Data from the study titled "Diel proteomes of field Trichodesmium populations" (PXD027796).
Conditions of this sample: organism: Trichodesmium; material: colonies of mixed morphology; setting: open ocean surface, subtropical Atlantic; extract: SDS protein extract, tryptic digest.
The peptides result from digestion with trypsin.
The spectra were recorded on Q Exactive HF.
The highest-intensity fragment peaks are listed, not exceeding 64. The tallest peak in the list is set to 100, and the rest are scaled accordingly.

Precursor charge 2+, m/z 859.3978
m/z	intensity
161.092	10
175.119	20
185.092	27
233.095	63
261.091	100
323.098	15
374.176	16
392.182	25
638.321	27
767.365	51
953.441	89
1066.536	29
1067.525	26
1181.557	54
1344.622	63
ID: EMIYDLWEAATGYR
Estimated confidence: very strong
Formula: C78H112N18O24S
Monoisotopic mass: 1716.7818 Da
Error: -0.4 ppm
Backbone bonds with an ion: 8 of 13
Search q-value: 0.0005
Precursor neutral mass: 1716.781 Da
Order taken from the database: E1-M2, A9-Y13
Peak assignments:
ion	m/z
y1 +R	175.119
y6	638.321
y7 +E	767.365
y8 +W	953.441
y9 +L	1066.536
y10 +D	1181.557
y11 +Y	1344.622
b2 +EM	261.091
b3 +I	374.176
a2	233.095
int(IYD)	392.182